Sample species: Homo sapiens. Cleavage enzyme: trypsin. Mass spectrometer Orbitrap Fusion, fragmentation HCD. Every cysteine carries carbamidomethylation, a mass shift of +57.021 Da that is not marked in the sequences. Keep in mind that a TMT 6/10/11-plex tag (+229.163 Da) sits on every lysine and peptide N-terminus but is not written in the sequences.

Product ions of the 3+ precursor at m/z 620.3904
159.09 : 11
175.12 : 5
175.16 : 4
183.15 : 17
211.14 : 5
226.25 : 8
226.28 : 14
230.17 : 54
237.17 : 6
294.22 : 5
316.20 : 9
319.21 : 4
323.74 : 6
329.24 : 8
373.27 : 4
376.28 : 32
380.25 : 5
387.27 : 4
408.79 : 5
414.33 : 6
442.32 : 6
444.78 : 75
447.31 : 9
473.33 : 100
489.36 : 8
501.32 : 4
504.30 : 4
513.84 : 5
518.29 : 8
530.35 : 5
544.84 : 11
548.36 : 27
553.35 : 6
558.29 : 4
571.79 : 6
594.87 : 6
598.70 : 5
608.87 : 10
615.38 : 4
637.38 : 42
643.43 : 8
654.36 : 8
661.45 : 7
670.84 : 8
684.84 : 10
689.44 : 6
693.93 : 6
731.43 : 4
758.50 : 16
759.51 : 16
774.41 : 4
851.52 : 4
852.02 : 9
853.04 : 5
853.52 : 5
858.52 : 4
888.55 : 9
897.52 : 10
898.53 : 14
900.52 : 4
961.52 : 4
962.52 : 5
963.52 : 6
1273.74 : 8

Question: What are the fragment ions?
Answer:
y1 +K 376.28
y2 +P 473.33
y2++ 237.17
y4 +GI 643.43
y6 +SQ 858.52
b3++ +SKV 387.27
b4 +D 888.55
b4++ 444.78
b5++ +I 501.32
b6++ +S 544.84
b7++ +Q 608.87
b8 +G 1273.74
b8++ 637.38
b9++ +I 693.93
internal-IP-CO 183.15
internal-IP 211.14
whole tag 230.17

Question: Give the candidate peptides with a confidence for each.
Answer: SKVDISQGIPK
Probability correct: 99%

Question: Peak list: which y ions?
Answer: y1, y2, y4 and y6.

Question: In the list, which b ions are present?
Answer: b3, b4, b5, b6, b7, b8 and b9.